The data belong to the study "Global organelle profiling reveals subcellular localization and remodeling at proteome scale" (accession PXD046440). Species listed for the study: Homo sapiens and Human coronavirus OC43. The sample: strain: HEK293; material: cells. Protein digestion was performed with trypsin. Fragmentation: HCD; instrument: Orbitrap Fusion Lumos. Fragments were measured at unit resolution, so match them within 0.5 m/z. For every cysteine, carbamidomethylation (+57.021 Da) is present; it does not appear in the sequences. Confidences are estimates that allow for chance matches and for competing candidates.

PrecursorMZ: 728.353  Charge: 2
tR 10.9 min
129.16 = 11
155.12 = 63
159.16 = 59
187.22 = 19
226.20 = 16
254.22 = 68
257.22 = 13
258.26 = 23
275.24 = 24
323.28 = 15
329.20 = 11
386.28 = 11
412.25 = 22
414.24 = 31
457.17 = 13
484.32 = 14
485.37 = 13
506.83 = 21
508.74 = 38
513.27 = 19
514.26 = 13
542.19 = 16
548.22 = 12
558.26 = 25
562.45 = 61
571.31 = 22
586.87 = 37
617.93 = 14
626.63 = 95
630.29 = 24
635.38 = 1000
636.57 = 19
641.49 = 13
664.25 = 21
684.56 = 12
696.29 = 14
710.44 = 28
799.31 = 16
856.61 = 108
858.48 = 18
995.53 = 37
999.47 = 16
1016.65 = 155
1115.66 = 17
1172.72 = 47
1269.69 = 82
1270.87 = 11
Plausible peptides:
1) SVPGVCGASQTHQK 0.99
Modifications: only the fixed ones
Elemental formula: C59H98N20O21S
Intensity explained: 70%
Bond coverage: 6 of 13
Protein: Probable ATP-dependent RNA helicase DDX52 (DDX52, Q9Y2R4)
Taxon: Homo sapiens
Precursor neutral mass: 1454.691 Da
Order not fixed by the main ion series: S1-V2, G7-H12, Q13-K14
Annotation: 159.16: a2; 258.26: y2-NH3; 275.24: y2; 508.74: y9(2+); 558.26: y10(2+); 586.87: y11(2+); 626.63: y12-H2O(2+); 635.38: y12(2+); 856.61: y8; 1016.65: y9; 1172.72: y11; 1269.69: y12; 1270.87: y12 iso1